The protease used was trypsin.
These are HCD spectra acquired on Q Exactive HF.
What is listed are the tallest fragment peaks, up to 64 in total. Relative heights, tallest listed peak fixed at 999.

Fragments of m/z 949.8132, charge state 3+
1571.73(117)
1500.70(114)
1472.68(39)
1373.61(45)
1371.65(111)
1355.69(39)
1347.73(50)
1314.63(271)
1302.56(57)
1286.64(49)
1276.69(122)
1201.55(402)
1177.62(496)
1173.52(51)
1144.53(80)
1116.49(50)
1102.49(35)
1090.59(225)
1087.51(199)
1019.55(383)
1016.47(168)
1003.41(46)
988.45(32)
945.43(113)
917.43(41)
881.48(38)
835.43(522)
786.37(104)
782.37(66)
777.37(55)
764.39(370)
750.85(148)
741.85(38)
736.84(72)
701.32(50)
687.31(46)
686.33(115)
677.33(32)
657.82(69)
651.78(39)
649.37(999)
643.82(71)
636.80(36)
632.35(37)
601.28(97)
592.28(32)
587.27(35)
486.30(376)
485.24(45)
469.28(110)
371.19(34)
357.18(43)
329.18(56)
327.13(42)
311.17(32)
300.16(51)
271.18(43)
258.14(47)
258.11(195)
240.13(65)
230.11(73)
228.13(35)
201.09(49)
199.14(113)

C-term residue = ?
R, arginine.

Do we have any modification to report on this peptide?
No, nothing to report.

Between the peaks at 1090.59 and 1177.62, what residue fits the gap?
A residue mass of 87.03, that of serine (S), matches the observed gap of 87.03.

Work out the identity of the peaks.
| m/z | ion |
|---|---|
| 486.30 | y4 |
| 649.37 | y5 |
| 764.39 | y6 |
| 835.43 | y7 |
| 1019.55 | y9 |
| 1090.59 | y10 |
| 1177.62 | y11 |
| 1276.69 | y12 |
| 1347.73 | y13 |
| 199.14 | b2 |
| 782.37 | b7 |
| 945.43 | b8 |
| 1016.47 | b9 |
| 1087.51 | b10 |
| 1144.53 | b11 |
| 1201.55 | b12 |
| 601.28 | b12 2+ |
| 1314.63 | b13 |
| 657.82 | b13 2+ |
| 1371.65 | b14 |
| 686.33 | b14 2+ |
| 1500.70 | b15 |
| 750.85 | b15 2+ |
| 1571.73 | b16 |
| 786.37 | b16 2+ |
| 271.18 | y2-NH3 |
| 469.28 | y4-NH3 |
| 632.35 | y5-NH3 |
| 592.28 | b12-H2O 2+ |
| 677.33 | b14-H2O 2+ |
| 741.85 | b15-H2O 2+ |
| 777.37 | b16-H2O 2+ |
| 1286.64 | a13 |
| 201.09 | internal-EA |
| 228.13 | internal-GGI |
| 230.11 | internal-SAA |
| 240.13 | internal-AVS-H2O |
| 258.11 | internal-GEA |
| 258.14 | internal-AVS |
| 300.16 | internal-IGE |
| 329.18 | internal-AVSA |
| 357.18 | internal-GIGE |
| 371.19 | internal-IGEA |

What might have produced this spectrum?
VVTTEDHYAAGGIGEAVSAALADYPTIR, 0.99

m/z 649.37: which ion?
The peak at m/z 649.37 is assigned to y5, which represents the last 5 residues (YPTIR), charge 1+.

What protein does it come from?
transketolase (tkt-1, O17759, Caenorhabditis elegans), residues 554 to 581.